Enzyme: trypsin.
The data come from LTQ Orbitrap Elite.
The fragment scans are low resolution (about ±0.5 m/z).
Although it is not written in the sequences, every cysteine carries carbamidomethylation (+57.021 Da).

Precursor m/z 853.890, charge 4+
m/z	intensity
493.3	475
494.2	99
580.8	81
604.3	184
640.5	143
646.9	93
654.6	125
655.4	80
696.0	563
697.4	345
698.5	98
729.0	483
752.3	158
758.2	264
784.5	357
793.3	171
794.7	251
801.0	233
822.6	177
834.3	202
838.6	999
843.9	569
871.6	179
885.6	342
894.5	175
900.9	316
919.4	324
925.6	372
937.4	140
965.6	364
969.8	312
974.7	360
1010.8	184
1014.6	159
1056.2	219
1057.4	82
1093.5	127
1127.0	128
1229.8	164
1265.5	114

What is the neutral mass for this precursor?
Result 3411.531 Da; calc: (m/z − 1.00728) × 4.

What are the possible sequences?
{"SCHGR[Label:13C(6)]PPPQHFYNSEHM[Oxidation]VSQETSGFPSQR[Label:13C(6)]": "very strong"}

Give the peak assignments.
493.3 [y_4], 494.2 [y_4 13C], 580.8 [b_10²⁺], 604.3 [b_5], 640.5 [y_5], 646.9 [b_16³⁺], 654.6 [b_11²⁺], 696.0 [b_17³⁺], 697.4 [y_6], 698.5 [y_6 13C], 729.0 [b_18³⁺], 784.5 [y_7], 871.6 [y_15²⁺], 885.6 [y_8], 900.9 [b_15²⁺], 937.4 [y_24³⁺], 969.8 [b_16²⁺], 1014.6 [y_9], 1056.2 [y_27³⁺], 1127.0 [y_19²⁺ or b_19-H2O²⁺]

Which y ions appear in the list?
y4, y5, y6, y7, y8, y9, y15, y24 and y27.

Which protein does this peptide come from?
H/ACA ribonucleoprotein complex non-core subunit NAF1 (NAF1, Q96HR8), residues 385 to 413.